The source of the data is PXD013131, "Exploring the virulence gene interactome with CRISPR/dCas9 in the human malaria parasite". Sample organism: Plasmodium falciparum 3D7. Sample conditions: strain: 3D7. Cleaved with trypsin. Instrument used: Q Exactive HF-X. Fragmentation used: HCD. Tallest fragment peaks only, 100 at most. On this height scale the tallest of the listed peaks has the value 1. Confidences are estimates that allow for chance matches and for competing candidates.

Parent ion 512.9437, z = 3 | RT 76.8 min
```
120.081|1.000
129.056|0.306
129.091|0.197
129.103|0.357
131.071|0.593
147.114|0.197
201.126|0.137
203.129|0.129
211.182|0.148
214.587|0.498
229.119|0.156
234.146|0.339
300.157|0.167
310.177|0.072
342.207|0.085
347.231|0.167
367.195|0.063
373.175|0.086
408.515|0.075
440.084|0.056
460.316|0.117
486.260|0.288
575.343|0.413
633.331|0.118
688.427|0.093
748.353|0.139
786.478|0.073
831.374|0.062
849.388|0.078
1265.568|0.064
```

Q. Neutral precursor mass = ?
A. Neutral mass: 1535.809 Da; formula: (m/z − 1.00728) × 3.

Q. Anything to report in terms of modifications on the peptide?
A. No reportable modification.

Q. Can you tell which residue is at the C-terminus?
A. The residue is lysine (K).

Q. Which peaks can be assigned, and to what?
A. 147.114 y1 | 234.146 y2 | 347.231 y3 | 460.316 y4 | 575.343 y5 | 688.427 y6 | 373.175 b3 | 486.260 b4 | 633.331 b5 | 748.353 b6 | 129.103 y1-H2O | 201.126 IS internal | 229.119 DI internal | 342.207 LDL internal | 120.081 immonium F

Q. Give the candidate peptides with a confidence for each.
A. KEDIFDTLDLISK
Estimated probability: 99%
Alternative assignments: -

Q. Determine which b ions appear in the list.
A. b3, b4, b5 and b6.

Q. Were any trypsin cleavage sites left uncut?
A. Missed cleavages: 1; C-terminal to K1.

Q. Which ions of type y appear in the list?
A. y1, y2, y3, y4, y5 and y6.